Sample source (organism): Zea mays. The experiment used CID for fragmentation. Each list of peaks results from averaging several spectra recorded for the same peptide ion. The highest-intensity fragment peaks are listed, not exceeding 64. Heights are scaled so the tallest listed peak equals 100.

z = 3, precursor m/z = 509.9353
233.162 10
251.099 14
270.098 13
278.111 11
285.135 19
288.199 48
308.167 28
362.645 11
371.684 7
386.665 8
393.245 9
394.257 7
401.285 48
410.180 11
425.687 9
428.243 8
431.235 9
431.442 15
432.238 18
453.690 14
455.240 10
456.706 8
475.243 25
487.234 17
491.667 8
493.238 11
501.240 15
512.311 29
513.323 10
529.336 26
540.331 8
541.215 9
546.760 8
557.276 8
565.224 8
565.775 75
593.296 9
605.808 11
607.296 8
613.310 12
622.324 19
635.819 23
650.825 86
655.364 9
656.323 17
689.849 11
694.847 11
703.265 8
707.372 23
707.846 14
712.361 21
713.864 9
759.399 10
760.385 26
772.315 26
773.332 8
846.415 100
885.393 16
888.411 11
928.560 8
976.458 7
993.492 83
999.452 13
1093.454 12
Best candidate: NLGLHFSDDQLIR 0.99
Modified residues: none
Elemental formula: C67H106N20O21
Calculated mass: 1526.7841 Da
Matched intensity: 55%
Stretches of unproven order: I12-R13
Ions assigned: 288.199: y2; 401.285: y3; 529.336: y4; 759.399: y6; 846.415: y7; 993.492: y8; 565.775: y9(2+); 622.324: y10(2+); 650.825: y11(2+); 707.372: y12(2+); 999.452: b9; 512.311: y4-NH3; 371.684: y6-NH3(2+); 976.458: y8-NH3; 557.276: y9-NH3(2+); 613.310: y10-H2O(2+); 285.135: int. HF; 308.167: int. GLH; 455.240: int. GLHF; 513.323: y4-NH3 13C